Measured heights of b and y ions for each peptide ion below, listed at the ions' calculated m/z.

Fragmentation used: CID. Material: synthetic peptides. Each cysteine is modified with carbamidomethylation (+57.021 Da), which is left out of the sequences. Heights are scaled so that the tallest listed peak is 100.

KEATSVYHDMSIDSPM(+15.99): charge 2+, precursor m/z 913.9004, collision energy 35
258.145: 1 <b2>
263.106: 28 <y2>
329.182: 3 <b3>
350.138: 38 <y3>
430.230: 4 <b4>
465.165: 7 <y4>
516.243: 2 <b9 2+>
517.262: 3 <b5>
578.249: 9 <y5>
606.239: 1 <y10 2+>
616.330: 33 <b6>
625.280: 3 <b11 2+>
655.773: 4 <y11 2+>
665.281: 16 <y6>
699.289: 6 <y12 2+>
739.335: 23 <b13 2+>
779.393: 36 <b7>
782.851: 33 <b14 2+>
785.332: 4 <y14 2+>
796.322: 22 <y7>
831.377: 63 <b15 2+>
916.452: 2 <b8>
1031.479: 46 <b9>
1048.407: 45 <y9>
1162.520: 40 <b10>
1211.471: 46 <y10>
1249.552: 23 <b11>
1310.539: 4 <y11>
1362.636: 53 <b12>
1397.571: 8 <y12>
1477.663: 100 <b13>
1498.619: 7 <y13>
1564.695: 95 <b14>
1569.656: 7 <y14>
1661.748: 1 <b15>
1698.699: 3 <y15>

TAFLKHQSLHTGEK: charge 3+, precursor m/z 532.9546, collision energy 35
167.092: 1 <y3 2+>
173.092: 7 <b2>
276.155: 1 <y2>
281.173: 1 <b5 2+>
286.145: 1 <y5 2+>
320.160: 5 <b3>
333.177: 2 <y3>
386.203: 1 <y7 2+>
413.732: 5 <b7 2+>
433.245: 2 <b4>
434.225: 8 <y4>
450.233: 4 <y8 2+>
457.248: 3 <b8 2+>
513.790: 5 <b9 2+>
518.762: 11 <y9 2+>
561.340: 1 <b5>
571.283: 5 <y5>
582.810: 12 <y10 2+>
632.844: 1 <b11 2+>
639.352: 26 <y11 2+>
661.354: 2 <b12 2+>
684.367: 4 <y6>
698.398: 2 <b6>
712.886: 100 <y12 2+>
725.875: 14 <b13 2+>
748.404: 7 <y13 2+>
771.400: 8 <y7>
826.457: 1 <b7>
899.458: 1 <y8>
913.489: 1 <b8>
1026.573: 1 <b9>
1036.517: 3 <y9>
1163.632: 1 <b10>

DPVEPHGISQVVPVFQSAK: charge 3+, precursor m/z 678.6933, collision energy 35
213.087: 1 <b2>
217.124: 1 <y4 2+>
218.150: 1 <y2>
305.182: 1 <y3>
312.155: 2 <b3>
338.158: 1 <b6 2+>
340.192: 1 <y6 2+>
388.719: 15 <y7 2+>
423.211: 1 <b8 2+>
433.241: 1 <y4>
438.253: 5 <y8 2+>
441.198: 3 <b4>
530.757: 7 <b10 2+>
538.251: 1 <b5>
580.291: 44 <b11 2+>
580.309: 44 <y5>
595.332: 2 <y11 2+>
629.825: 54 <b12 2+>
727.886: 1 <b14 2+>
732.331: 1 <b7>
776.430: 100 <y7>
797.441: 7 <y15 2+>
801.420: 1 <b15 2+>
845.415: 3 <b8>
861.962: 6 <y16 2+>
865.449: 2 <b16 2+>
875.499: 11 <y8>
908.965: 3 <b17 2+>
911.497: 5 <y17 2+>
932.447: 1 <b9>
944.484: 1 <b18 2+>
974.567: 3 <y9>
1060.506: 2 <b10>
1102.625: 1 <y10>
1159.574: 8 <b11>
1189.658: 1 <y11>
1258.643: 7 <b12>
1359.763: 1 <y13>
1496.822: 1 <y14>

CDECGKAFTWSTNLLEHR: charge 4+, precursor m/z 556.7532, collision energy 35
175.119: 9 <y1>
185.440: 7 <y4 3+>
221.114: 4 <y3 2+>
223.134: 1 <y5 3+>
261.149: 5 <y6 3+>
276.065: 16 <b2>
277.656: 14 <y4 2+>
294.831: 6 <y7 3+>
312.178: 77 <y2>
334.198: 10 <y5 2+>
375.631: 9 <b6 2+>
385.868: 1 <y9 3+>
391.219: 13 <y6 2+>
405.107: 11 <b3>
411.149: 9 <b7 2+>
419.551: 17 <y10 3+>
441.220: 100 <y3>
468.574: 11 <y11 3+>
484.684: 9 <b8 2+>
485.259: 43 <y8 2+>
492.253: 2 <y12 3+>
534.951: 4 <y13 3+>
535.208: 26 <b9 2+>
565.138: 15 <b4>
578.299: 50 <y9 2+>
607.302: 45 <y15 3+>
622.160: 18 <b5>
628.247: 6 <b10 2+>
628.823: 53 <y10 2+>
650.316: 61 <y16 3+>
667.389: 35 <y5>
671.763: 10 <b11 2+>
683.965: 9 <b17 3+>
688.658: 51 <y17 3+>
702.357: 36 <y11 2+>
722.287: 10 <b12 2+>
737.875: 37 <y12 2+>
750.255: 13 <b6>
779.308: 28 <b13 2+>
781.432: 19 <y6>
821.292: 11 <b7>
830.434: 5 <y14 2+>
835.851: 38 <b14 2+>
882.479: 7 <y7>
892.393: 2 <b15 2+>
910.449: 3 <y15 2+>
968.360: 5 <b8>
969.511: 4 <y8>
1025.443: 1 <b17 2+>
1069.408: 5 <b9>
1255.487: 3 <b10>
1256.638: 2 <y10>

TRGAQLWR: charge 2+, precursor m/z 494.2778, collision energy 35
175.119: 29 <y1>
257.640: 2 <b5 2+>
258.156: 17 <b2>
314.182: 2 <b6 2+>
315.178: 2 <b3>
337.193: 1 <y5 2+>
361.198: 16 <y2>
365.703: 2 <y6 2+>
386.215: 7 <b4>
407.222: 5 <b7 2+>
443.754: 17 <y7 2+>
474.282: 14 <y3>
514.273: 13 <b5>
602.341: 11 <y4>
627.357: 56 <b6>
673.378: 8 <y5>
730.399: 100 <y6>
813.437: 59 <b7>
886.501: 1 <y7>

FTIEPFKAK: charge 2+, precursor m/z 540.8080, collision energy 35
218.150: 3 <y2>
247.160: 1 <y4 2+>
249.123: 19 <b2>
295.687: 3 <y5 2+>
346.245: 2 <y3>
360.208: 2 <y6 2+>
362.207: 2 <b3>
416.750: 21 <y7 2+>
432.237: 1 <b7 2+>
467.274: 27 <y8 2+>
467.755: 27 <b8 2+>
491.250: 17 <b4>
493.313: 2 <y4>
588.303: 1 <b5>
590.366: 100 <y5>
719.409: 48 <y6>
735.371: 1 <b6>
832.493: 73 <y7>
863.466: 3 <b7>
933.540: 7 <y8>
934.503: 12 <b8>

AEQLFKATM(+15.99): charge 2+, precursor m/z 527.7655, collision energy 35
166.053: 12 <y1>
201.087: 19 <b2>
267.101: 15 <y2>
307.154: 2 <y5 2+>
329.146: 41 <b3>
338.138: 13 <y3>
359.200: 1 <b6 2+>
363.696: 1 <y6 2+>
394.719: 1 <b7 2+>
427.726: 97 <y7 2+>
442.230: 46 <b4>
445.243: 2 <b8 2+>
466.233: 41 <y4>
492.247: 5 <y8 2+>
589.298: 34 <b5>
613.301: 100 <y5>
717.393: 7 <b6>
726.385: 59 <y6>
788.430: 20 <b7>
854.444: 34 <y7>
889.478: 38 <b8>